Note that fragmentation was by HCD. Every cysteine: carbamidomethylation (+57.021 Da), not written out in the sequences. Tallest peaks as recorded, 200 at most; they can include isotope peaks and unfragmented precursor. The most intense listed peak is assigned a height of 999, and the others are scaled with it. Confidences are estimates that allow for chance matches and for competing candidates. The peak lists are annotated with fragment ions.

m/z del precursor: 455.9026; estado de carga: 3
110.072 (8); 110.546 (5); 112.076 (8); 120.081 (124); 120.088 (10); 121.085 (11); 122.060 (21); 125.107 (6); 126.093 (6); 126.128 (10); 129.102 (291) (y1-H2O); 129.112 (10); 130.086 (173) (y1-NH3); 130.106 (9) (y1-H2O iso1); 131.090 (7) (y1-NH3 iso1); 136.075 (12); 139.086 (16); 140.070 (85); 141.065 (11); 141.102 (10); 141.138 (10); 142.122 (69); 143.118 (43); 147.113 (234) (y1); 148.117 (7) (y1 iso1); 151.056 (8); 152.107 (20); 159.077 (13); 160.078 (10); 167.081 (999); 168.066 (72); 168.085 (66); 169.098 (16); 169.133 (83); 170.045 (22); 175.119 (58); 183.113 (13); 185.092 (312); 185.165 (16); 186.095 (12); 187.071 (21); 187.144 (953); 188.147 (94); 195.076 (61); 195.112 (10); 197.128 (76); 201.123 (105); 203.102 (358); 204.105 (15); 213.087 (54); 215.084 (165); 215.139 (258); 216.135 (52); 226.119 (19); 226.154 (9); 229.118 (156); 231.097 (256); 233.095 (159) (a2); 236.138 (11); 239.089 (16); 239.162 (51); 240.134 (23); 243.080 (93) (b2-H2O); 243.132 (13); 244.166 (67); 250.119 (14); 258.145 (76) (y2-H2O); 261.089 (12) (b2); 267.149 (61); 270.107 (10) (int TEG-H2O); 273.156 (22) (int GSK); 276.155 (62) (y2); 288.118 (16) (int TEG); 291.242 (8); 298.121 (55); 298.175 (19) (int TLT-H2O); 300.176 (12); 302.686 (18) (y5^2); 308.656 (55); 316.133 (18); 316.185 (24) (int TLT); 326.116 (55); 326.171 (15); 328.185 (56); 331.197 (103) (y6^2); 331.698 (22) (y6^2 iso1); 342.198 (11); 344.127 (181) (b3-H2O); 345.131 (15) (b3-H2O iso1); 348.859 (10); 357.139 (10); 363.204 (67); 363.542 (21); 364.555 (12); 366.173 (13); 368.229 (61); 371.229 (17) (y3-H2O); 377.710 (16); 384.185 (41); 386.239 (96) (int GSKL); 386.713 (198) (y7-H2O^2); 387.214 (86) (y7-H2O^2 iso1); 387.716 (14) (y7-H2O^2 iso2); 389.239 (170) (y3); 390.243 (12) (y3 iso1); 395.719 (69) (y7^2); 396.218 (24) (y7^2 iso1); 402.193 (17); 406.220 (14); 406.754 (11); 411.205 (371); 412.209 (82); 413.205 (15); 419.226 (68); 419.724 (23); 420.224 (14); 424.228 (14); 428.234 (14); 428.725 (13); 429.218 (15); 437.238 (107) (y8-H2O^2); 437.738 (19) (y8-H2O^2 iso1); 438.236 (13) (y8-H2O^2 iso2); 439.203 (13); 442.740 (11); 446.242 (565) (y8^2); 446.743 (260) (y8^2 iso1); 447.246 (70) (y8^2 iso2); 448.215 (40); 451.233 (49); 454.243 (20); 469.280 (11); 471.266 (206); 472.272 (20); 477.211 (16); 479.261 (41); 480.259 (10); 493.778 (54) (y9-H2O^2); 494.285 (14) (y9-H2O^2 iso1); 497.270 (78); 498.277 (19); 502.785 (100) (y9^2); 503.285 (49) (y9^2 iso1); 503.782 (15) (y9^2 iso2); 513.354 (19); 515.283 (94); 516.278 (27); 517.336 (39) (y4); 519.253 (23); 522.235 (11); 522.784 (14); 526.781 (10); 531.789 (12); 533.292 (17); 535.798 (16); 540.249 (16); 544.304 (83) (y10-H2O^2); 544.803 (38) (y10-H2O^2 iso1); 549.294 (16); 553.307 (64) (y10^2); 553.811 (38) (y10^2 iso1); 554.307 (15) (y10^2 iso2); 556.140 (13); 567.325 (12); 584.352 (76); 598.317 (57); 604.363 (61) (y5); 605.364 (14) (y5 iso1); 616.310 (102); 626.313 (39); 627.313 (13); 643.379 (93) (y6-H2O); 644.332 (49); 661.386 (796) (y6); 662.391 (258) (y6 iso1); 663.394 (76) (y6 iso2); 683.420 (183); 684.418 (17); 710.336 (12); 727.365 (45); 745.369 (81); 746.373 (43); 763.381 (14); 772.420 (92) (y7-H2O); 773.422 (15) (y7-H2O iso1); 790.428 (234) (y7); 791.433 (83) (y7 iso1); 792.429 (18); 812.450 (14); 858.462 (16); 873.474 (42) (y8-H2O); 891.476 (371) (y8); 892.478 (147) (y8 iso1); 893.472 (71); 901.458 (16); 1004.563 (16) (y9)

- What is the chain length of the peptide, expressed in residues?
  12 residues long.

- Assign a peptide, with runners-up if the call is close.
  EMTLTEGSKLEK - 0.99

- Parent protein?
  Enoyl-CoA hydratase, mitochondrial (ECHS1, P30084), residues 249 to 260.

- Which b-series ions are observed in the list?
  b2.